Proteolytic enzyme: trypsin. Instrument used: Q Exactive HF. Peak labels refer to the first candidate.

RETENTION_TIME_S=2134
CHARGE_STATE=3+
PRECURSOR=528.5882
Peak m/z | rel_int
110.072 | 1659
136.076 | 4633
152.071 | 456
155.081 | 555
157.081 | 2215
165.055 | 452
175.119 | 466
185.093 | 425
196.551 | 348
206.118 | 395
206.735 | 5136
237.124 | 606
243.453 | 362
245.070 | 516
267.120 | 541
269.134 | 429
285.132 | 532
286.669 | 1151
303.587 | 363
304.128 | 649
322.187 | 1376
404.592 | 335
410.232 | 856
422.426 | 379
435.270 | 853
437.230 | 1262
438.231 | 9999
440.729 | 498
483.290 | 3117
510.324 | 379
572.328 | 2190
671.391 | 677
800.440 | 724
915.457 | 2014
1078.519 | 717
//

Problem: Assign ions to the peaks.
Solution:
175.119 y1
322.187 y2
435.270 y3
572.328 y4
286.669 y4²⁺
671.391 y5
800.440 y6
915.457 y7
1078.519 y8
185.093 b2
110.072 immonium H
136.076 immonium Y

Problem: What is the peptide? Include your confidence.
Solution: SPGTYYDEVHLFR [confident, 99%]

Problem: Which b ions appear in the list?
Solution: b2.

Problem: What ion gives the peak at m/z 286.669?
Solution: The m/z 286.669 peak is y4²⁺, meaning the last 4 residues (HLFR), charge 2+.

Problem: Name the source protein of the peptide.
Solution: DUF4855 domain-containing protein (PF0886, Q8U2F0), residues 7 to 19.